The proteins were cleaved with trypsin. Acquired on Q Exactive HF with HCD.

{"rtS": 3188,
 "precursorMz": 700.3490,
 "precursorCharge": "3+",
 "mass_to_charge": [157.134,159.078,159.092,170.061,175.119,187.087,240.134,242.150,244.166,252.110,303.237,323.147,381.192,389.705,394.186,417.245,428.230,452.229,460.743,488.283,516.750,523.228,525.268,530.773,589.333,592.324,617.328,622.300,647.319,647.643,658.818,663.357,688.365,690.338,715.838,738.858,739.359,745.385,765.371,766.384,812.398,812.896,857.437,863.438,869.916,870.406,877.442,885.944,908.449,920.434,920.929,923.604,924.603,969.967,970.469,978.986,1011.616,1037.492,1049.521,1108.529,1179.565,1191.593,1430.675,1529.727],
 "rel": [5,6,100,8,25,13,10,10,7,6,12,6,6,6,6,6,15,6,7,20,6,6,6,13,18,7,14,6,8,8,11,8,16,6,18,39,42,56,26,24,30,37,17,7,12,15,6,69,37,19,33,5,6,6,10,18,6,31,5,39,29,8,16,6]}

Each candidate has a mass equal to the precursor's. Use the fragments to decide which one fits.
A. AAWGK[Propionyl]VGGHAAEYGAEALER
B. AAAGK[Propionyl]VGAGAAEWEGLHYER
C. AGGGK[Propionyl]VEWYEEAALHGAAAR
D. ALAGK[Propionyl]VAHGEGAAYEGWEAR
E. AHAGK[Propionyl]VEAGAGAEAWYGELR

(A)
Matching the b and y ions to the spectrum gives 20 for A, 2 for B, 1 for C, 1 for D and 3 for E.

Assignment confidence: 0.90
Ion assignments: [(175.119, "y1"), (417.245, "y3"), (488.283, "y4"), (617.328, "y5"), (688.365, "y6"), (745.385, "y7"), (908.449, "y8"), (1037.492, "y9"), (1108.529, "y10"), (1179.565, "y11"), (658.818, "y12 2+"), (1430.675, "y14"), (715.838, "y14 2+"), (1529.727, "y15"), (765.371, "y15 2+"), (857.437, "y16 2+"), (885.944, "y17 2+"), (978.986, "y18 2+"), (460.743, "b9 2+"), (1191.593, "b12"), (970.469, "y18-NH3 2+"), (766.384, "b8-NH3"), (452.229, "b9-NH3 2+"), (242.150, "internal-GK[Propionyl]"), (252.110, "internal-GGH"), (323.147, "internal-GGHA"), (428.230, "internal-WGK[Propionyl]"), (159.092, "Imm-W")]